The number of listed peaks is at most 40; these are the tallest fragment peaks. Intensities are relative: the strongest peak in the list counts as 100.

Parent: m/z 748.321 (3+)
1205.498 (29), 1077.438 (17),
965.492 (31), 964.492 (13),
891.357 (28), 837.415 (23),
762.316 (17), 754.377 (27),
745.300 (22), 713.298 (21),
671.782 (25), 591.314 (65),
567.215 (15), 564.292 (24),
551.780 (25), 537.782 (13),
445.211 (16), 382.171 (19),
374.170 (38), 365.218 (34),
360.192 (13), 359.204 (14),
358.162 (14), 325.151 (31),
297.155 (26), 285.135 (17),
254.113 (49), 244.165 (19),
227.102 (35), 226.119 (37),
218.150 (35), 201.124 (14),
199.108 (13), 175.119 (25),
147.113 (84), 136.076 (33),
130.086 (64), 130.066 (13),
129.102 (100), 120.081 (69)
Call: (-17.03)-QAAAGENHEWQHM(+15.99)YPEFAK
Match probability: 0.90
Elemental formula: C100H135N27O31S
Monoisotopic mass: 2241.9538 Da
Matched intensity: 79%
Backbone bonds with an ion: 13 of 18
Species: Treponema denticola
Order not shown by the fragments: Q1-A3, E6-H8, P15-E16
Peak identities: 120.081 (Imm-F), 129.102 (y1-H2O), 130.086 (y1-NH3), 136.076 (Imm-Y), 147.113 (y1), 199.108 (internal PE-CO), 201.124 (y2-NH3), 218.150 (y2), 226.119 (a3), 227.102 (internal PE), 254.113 (b3), 297.155 (a4), 325.151 (b4), 365.218 (y3), 374.170 (internal PEF), 382.171 (b5), 445.211 (internal PEFA), 591.314 (y5), 671.782 (b12 2+), 745.300 (b13 2+), 754.377 (y6), 762.316 (b8), 837.415 (y7-CH4SO), 891.357 (b9), 1077.438 (b10), 1205.498 (b11)

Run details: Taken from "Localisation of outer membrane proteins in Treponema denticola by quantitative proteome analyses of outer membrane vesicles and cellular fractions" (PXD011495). The sample comes from Treponema denticola ATCC 35405. The peptides come from proteins digested with trypsin. Which instrument? Q Exactive.